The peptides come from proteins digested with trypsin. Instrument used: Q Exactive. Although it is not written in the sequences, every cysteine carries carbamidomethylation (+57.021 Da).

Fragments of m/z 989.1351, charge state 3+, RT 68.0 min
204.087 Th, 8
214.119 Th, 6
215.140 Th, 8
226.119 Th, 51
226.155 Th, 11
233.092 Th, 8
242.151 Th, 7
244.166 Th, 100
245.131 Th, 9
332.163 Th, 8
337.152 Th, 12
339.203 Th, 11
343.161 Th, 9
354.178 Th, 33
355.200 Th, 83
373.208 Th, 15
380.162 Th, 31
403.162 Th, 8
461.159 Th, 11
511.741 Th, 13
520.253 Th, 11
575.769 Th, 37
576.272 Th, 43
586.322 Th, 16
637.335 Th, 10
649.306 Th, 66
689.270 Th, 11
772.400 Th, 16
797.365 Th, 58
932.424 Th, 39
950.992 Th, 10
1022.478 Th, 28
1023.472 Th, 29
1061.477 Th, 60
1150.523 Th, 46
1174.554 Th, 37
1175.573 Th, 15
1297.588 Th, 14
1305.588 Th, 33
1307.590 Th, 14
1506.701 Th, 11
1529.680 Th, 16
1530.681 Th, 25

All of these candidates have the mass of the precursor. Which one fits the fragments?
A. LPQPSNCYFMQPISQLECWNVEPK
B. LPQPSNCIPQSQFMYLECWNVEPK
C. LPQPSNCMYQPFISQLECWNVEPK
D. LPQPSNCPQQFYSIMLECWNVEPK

Option D. Matched ions (b and y): 10 for A, 10 for B, 10 for C and 14 for D.

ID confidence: 0.98
Fragment assignments: 244.166 y2, 355.200 y3-H2O, 1061.477 y8, 797.365 b7, 226.119 int. PQ, 1150.523 b10, 932.424 y7, 1174.554 y9, 354.178 int. PQQ, 1305.588 y10, 1022.478 b9, 1530.681 b13-NH3, 586.322 y5, 772.400 y6, 1529.680 b13-H2O, 373.208 y3, 1297.588 b11, 461.159 int. CWN, 339.203 b3, 226.155 y2-H2O, 637.335 b6, 343.161 int. NVE, 245.131 int. IM, 403.162 int. LEC, 332.163 int. SIM, 214.119 int. NV